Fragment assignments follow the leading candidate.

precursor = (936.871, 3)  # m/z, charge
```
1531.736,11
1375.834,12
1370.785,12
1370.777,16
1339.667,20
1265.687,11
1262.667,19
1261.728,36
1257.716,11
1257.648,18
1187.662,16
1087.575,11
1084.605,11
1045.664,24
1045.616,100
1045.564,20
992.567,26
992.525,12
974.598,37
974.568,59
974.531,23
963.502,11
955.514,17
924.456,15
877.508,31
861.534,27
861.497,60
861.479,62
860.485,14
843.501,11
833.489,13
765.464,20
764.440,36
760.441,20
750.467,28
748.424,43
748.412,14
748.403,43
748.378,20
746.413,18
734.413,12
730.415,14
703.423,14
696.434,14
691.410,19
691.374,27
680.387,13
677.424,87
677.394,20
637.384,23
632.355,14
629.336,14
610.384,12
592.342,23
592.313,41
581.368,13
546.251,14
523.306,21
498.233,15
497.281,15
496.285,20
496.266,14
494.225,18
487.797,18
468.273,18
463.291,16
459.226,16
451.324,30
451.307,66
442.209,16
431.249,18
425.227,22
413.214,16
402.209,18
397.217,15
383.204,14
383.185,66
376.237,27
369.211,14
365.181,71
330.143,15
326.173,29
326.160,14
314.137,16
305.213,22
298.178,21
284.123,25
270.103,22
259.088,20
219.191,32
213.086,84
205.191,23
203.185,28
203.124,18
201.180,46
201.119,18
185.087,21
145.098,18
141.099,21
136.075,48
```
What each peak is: {"y1": 451.324, "y3": 677.424, "y4": 764.440, "y6": 992.567, "b3": 592.313, "b5": 748.412, "b6": 861.497, "b7": 974.568, "b8": 1045.616, "b10": 1257.716, "b11": 1370.785, "y6-H2O": 974.531, "b5-H2O": 730.415, "b6-H2O": 843.501, "internal-APD": 284.123, "internal-ISP": 298.178, "internal-PDL": 326.173, "Imm-Y": 136.075, "whole tag": 305.213}
Best match: [iTRAQ8plex]-ASEVGLLAPDLVAYLDISPEK[iTRAQ8plex] - 99%
Chemical formula: C114[13C]14H210N28[15N]2O39
Matched intensity: 27%
Cleavages seen: 11 of 20
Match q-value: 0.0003
Measured neutral mass: 2807.591 Da

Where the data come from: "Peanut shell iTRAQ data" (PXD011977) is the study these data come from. Sample organism: Arachis hypogaea. Conditions of this sample: run type: fraction series; material: shell; extract: high-pH reversed-phase peptide fraction; itraq channels: mixed treatment conditions. Cleaved with trypsin. These spectra were measured on TripleTOF 5600.